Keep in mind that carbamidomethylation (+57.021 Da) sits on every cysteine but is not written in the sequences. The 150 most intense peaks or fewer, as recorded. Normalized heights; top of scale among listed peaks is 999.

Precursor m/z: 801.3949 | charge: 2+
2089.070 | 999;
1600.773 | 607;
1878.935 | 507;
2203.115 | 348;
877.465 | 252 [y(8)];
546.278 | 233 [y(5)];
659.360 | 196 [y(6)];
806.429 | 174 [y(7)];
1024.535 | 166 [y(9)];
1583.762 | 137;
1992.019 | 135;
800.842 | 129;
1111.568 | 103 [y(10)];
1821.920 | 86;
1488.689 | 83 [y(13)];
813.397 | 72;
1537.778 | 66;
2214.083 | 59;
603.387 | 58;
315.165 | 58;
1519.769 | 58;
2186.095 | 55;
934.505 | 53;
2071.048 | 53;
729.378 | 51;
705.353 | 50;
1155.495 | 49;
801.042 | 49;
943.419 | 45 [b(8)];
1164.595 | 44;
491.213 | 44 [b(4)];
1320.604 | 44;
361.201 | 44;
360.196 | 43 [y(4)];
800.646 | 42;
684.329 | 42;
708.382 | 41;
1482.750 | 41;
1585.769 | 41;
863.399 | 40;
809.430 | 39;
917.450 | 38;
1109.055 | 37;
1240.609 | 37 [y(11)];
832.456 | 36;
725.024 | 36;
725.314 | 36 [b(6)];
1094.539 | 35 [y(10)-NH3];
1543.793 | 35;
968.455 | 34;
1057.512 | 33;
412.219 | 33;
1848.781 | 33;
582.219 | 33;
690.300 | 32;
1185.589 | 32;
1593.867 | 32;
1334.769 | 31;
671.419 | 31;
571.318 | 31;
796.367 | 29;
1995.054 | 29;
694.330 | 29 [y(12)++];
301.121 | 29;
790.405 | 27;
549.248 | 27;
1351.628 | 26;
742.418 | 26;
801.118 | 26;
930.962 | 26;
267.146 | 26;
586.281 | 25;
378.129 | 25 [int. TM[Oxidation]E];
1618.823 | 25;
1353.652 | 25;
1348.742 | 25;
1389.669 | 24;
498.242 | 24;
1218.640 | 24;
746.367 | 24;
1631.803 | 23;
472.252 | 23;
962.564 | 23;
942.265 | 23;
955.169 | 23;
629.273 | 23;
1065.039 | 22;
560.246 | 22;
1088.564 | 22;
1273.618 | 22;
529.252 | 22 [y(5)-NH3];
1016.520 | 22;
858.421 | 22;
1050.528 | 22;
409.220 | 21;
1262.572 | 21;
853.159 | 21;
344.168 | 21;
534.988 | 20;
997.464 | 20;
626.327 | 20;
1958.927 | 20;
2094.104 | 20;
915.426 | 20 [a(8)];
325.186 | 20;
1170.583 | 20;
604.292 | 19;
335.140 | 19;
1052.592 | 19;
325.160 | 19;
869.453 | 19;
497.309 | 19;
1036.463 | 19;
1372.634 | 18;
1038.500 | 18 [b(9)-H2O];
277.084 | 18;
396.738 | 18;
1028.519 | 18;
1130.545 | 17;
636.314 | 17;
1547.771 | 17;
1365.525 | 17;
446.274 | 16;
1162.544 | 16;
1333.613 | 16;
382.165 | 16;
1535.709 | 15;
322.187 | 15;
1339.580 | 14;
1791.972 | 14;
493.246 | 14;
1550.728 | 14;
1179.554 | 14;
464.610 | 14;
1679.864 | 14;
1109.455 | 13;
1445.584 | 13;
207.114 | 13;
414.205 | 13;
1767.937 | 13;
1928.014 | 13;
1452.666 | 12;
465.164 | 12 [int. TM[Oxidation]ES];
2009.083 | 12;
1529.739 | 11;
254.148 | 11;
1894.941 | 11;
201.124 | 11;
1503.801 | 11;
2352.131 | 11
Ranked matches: {"LTM[Oxidation]ESFAFLWAGGR": 0.99}
Mods: oxidation on M3
Chemical formula: C74H108N18O20S
Theoretical neutral mass: 1600.7708 Da
Precursor mass error: +2.8 ppm
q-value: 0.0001
From protein: Heterogeneous nuclear ribonucleoprotein U (Hnrnpu, Q8VEK3)
Cleavage: one end was not made by the enzyme

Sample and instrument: Taxon: Mus musculus. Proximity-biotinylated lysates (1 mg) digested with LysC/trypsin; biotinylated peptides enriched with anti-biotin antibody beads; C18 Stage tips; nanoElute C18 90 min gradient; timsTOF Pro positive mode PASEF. Proteolysis was carried out with trypsin. The measurements were made on timsTOF Pro. Note that fragments of known charge are reported as if singly charged.